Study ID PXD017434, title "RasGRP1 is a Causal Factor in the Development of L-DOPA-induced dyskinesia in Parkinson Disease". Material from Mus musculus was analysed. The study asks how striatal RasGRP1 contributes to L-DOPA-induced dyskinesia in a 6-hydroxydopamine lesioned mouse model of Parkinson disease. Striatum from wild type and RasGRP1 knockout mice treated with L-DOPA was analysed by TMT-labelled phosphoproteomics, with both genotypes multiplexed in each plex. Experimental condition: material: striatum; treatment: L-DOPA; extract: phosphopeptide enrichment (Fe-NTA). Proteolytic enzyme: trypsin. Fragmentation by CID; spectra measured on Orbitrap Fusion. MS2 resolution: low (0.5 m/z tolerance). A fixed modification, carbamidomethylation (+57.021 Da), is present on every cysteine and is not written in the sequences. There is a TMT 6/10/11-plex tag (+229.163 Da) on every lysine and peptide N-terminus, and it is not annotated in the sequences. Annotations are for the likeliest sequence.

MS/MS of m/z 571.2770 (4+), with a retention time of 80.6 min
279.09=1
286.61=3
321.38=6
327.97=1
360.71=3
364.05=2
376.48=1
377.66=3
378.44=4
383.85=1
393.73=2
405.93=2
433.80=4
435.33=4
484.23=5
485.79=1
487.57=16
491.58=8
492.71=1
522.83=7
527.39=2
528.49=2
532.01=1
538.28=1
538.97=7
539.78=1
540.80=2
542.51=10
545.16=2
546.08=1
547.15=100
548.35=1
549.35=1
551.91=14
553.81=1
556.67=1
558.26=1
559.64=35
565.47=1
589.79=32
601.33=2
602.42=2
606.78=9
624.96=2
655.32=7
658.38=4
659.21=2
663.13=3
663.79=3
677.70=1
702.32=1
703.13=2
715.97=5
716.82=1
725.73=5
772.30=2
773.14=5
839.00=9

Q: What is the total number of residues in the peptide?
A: Number of residues: 17.

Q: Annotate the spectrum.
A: y5 (602.42), y8^2 +SQR (487.57), y10^2 +LD (601.33), y11^2 +N (658.38), y12^2 +D (715.97), b9^2 (655.32), b4-H3PO4^2 (321.38), b5-H3PO4^2 (377.66), b6-H3PO4^2 (435.33), b9-H3PO4^2 or b14-NH3^3 (606.78), precursor-H3PO4^4 (547.15)

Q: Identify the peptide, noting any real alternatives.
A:
1. RGES(+79.97)LDNLDSQRPGSWR, probability 99%

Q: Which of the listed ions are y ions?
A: y5, y8, y10, y11 and y12.

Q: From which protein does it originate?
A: LIM domain only 7 (Lmo7, A0AAQ4VMW3), residues 1544 to 1560.